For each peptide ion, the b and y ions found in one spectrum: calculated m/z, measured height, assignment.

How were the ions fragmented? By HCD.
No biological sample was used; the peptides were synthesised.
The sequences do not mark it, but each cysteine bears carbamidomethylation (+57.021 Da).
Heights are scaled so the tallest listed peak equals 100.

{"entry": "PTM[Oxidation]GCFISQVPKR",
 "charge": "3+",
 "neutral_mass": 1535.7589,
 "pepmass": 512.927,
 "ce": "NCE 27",
 "ms2": [[175.119, 9, "y1"], [199.108, 10, "b2"], [200.637, 7, "y3^2"], [250.171, 5, "y4^2"], [314.200, 3, "y5^2"], [346.143, 4, "b3"], [357.716, 26, "y6^2"], [400.267, 86, "y3"], [403.165, 2, "b4"], [414.259, 6, "y7^2"], [487.793, 5, "y8^2"], [499.335, 31, "y4"], [563.195, 27, "b5"], [567.808, 3, "y9^2"], [596.319, 21, "y10^2"], [627.394, 29, "y5"], [669.836, 32, "y11^2"], [710.264, 55, "b6"], [714.426, 100, "y6"], [720.360, 29, "y12^2"], [823.348, 17, "b7"], [827.510, 11, "y7"], [910.380, 2, "b8"], [974.578, 2, "y8"], [1038.438, 8, "b9"], [1191.630, 2, "y10"]]}

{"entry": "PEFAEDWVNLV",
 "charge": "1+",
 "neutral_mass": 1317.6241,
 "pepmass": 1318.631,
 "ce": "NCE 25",
 "ms2": [[227.103, 11, "b2"], [345.213, 3, "y3"], [374.171, 24, "b3"], [444.282, 1, "y4"], [445.208, 22, "b4"], [574.251, 56, "b5"], [630.361, 6, "y5"], [689.278, 100, "b6"], [745.388, 1, "y6"], [874.430, 2, "y7"], [875.357, 76, "b7"], [945.468, 2, "y8"], [974.425, 90, "b8"], [1088.468, 48, "b9"], [1092.536, 3, "y9"], [1201.552, 75, "b10"]]}

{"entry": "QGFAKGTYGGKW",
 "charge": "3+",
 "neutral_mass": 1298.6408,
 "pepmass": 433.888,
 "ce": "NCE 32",
 "ms2": [[186.087, 6, "b2"], [195.610, 1, "y3^2"], [205.097, 37, "y1"], [224.121, 4, "y4^2"], [305.653, 11, "y5^2"], [333.156, 4, "b3"], [333.192, 28, "y2"], [356.177, 2, "y6^2"], [390.214, 24, "y3"], [447.235, 100, "y4"], [448.735, 14, "y8^2"], [484.253, 13, "y9^2"], [548.283, 20, "b11^2"], [557.788, 5, "y10^2"], [586.298, 4, "y11^2"], [589.309, 3, "b6"], [610.298, 36, "y5"], [711.346, 7, "y6"], [768.367, 26, "y7"], [896.462, 4, "y8"], [967.500, 5, "y9"]]}

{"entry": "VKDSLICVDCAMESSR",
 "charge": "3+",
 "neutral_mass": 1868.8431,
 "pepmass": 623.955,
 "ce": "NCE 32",
 "ms2": [[175.119, 18, "y1"], [228.171, 8, "b2"], [262.151, 7, "y2"], [305.137, 4, "y5^2"], [343.198, 3, "b3"], [349.183, 34, "y3"], [420.671, 4, "y7^2"], [430.230, 3, "b4"], [478.226, 55, "y4"], [543.314, 19, "b5"], [607.734, 3, "y10^2"], [609.266, 100, "y5"], [656.398, 35, "b6"], [680.303, 73, "y6"], [816.428, 19, "b7"], [840.334, 62, "y7"], [915.497, 3, "b8"], [955.361, 84, "y8"], [1030.524, 11, "b9"], [1054.429, 26, "y9"], [1214.460, 8, "y10"]]}

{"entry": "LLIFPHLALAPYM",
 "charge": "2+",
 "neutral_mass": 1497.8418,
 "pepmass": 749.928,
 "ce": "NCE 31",
 "ms2": [[150.058, 29, "y1"], [227.175, 60, "b2"], [313.122, 36, "y2"], [340.259, 14, "b3"], [410.174, 100, "y3"], [481.212, 16, "y4"], [721.440, 10, "b6"], [834.524, 25, "b7"], [905.561, 24, "b8"], [1012.528, 8, "y9"], [1018.645, 31, "b9"], [1089.682, 74, "b10"], [1159.597, 8, "y10"], [1272.681, 6, "y11"], [1349.798, 4, "b12"]]}

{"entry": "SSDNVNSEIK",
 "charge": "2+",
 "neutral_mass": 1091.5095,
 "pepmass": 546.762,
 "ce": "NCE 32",
 "ms2": [[147.113, 27, "y1"], [175.071, 47, "b2"], [260.197, 26, "y2"], [290.098, 11, "b3"], [389.239, 7, "y3"], [404.141, 13, "b4"], [476.271, 28, "y4"], [503.210, 9, "b5"], [590.314, 100, "y5"], [689.383, 47, "y6"], [803.426, 45, "y7"], [918.453, 72, "y8"], [1005.485, 9, "y9"]]}

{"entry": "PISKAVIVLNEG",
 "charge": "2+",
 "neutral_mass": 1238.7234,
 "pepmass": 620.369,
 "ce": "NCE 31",
 "ms2": [[205.082, 19, "y2"], [211.144, 33, "b2"], [298.176, 8, "b3"], [319.125, 51, "y3"], [355.234, 13, "b7^2"], [404.768, 25, "b8^2"], [426.271, 19, "b4"], [432.209, 21, "y4"], [461.310, 17, "b9^2"], [497.308, 19, "b5"], [518.332, 31, "b10^2"], [531.277, 6, "y5"], [582.853, 24, "b11^2"], [596.377, 58, "b6"], [644.361, 6, "y6"], [709.461, 71, "b7"], [808.529, 100, "b8"], [921.613, 53, "b9"], [1029.594, 12, "y10"], [1035.656, 12, "b10"]]}

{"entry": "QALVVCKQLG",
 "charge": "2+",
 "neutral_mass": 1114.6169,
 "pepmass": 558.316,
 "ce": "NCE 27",
 "ms2": [[189.123, 27, "y2"], [200.103, 45, "b2"], [313.187, 98, "b3"], [317.182, 11, "y3"], [412.255, 43, "b4"], [445.277, 9, "y4"], [464.258, 20, "b8^2"], [605.308, 57, "y5"], [704.376, 100, "y6"], [799.449, 18, "b7"], [803.444, 61, "y7"], [916.528, 30, "y8"], [927.508, 20, "b8"]]}

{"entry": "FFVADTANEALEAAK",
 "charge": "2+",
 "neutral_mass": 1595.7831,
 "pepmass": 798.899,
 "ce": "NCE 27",
 "ms2": [[147.113, 4, "y1"], [218.150, 5, "y2"], [289.187, 9, "y3"], [295.144, 100, "b2"], [394.213, 30, "b3"], [418.230, 10, "y4"], [465.250, 6, "b4"], [531.314, 6, "y5"], [580.277, 4, "b5"], [602.351, 8, "y6"], [651.830, 5, "y13^2"], [681.324, 3, "b6"], [725.365, 2, "y14^2"], [731.393, 6, "y7"], [845.436, 19, "y8"], [916.473, 21, "y9"], [995.447, 1, "b9"], [1017.521, 23, "y10"], [1132.548, 40, "y11"], [1203.585, 61, "y12"], [1302.654, 32, "y13"]]}

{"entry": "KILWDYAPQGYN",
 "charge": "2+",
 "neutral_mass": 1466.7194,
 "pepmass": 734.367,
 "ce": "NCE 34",
 "ms2": [[133.061, 100, "y1"], [242.186, 7, "b2"], [296.124, 31, "y2"], [353.146, 5, "y3"], [355.270, 19, "b3"], [410.224, 1, "b6^2"], [445.742, 3, "b7^2"], [481.204, 7, "y4"], [494.269, 3, "b8^2"], [541.350, 13, "b4"], [578.257, 90, "y5"], [586.809, 7, "b10^2"], [649.294, 33, "y6"], [656.377, 19, "b5"], [819.440, 15, "b6"], [890.477, 79, "b7"], [987.530, 4, "b8"], [1115.588, 10, "b9"], [1172.610, 21, "b10"], [1335.673, 2, "b11"]]}

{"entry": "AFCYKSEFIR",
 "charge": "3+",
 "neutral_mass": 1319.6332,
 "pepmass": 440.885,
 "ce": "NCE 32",
 "ms2": [[175.119, 20, "y1"], [219.113, 10, "b2"], [288.203, 8, "y2"], [379.143, 3, "b3"], [390.224, 15, "y6^2"], [435.271, 22, "y3"], [471.756, 10, "y7^2"], [551.771, 71, "y8^2"], [564.314, 17, "y4"], [625.305, 14, "y9^2"], [651.346, 100, "y5"], [779.441, 62, "y6"], [942.504, 25, "y7"], [1102.535, 2, "y8"]]}

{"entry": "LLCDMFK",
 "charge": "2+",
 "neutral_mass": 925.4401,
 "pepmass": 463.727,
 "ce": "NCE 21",
 "ms2": [[147.113, 3, "y1"], [227.175, 29, "b2"], [294.181, 2, "y2"], [350.643, 3, "y5^2"], [387.206, 3, "b3"], [407.185, 5, "y6^2"], [425.222, 3, "y3"], [540.249, 6, "y4"], [700.279, 100, "y5"], [813.363, 24, "y6"]]}